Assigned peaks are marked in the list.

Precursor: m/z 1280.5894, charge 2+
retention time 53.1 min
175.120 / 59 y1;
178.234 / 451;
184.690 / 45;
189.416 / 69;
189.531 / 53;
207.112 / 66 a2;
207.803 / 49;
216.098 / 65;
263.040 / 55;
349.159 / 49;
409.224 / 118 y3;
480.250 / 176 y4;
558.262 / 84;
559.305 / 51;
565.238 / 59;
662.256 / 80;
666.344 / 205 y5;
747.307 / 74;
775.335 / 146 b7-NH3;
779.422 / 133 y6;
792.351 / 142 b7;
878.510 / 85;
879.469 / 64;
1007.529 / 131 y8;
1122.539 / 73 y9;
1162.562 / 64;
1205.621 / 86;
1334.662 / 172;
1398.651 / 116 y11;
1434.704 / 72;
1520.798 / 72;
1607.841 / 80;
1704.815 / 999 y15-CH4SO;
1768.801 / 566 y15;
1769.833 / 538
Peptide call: AYNTDNLPSSVEM(ox)DEVIWAAYR (prob. 0.90)
Calculated mass: 2559.1588 Da; Intensity explained: 55%; Bond coverage: 9 of 21; Precursor neutral mass: 2559.164 Da; Order not fixed by the main ion series: A1-L7, P8-V11, E12-M13, E15-V16, A20-Y21

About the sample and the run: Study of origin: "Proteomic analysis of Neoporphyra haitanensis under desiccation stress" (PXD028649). This one is from Pyropia haitanensis. Freeze-dried thalli lysed in SDT buffer, acetone-precipitated, trypsin-digested, desalted; peptides fractionated and analysed by nano-LC (Easy-nLC 1200, PepMap C18) MS/MS on an Orbitrap Fusion Lumos; label-free quantification. Sample conditions: material: thalli; treatment: hydrated (control). Digestion of the proteins employed trypsin. Mass spectrometer Orbitrap Fusion Lumos, fragmentation HCD.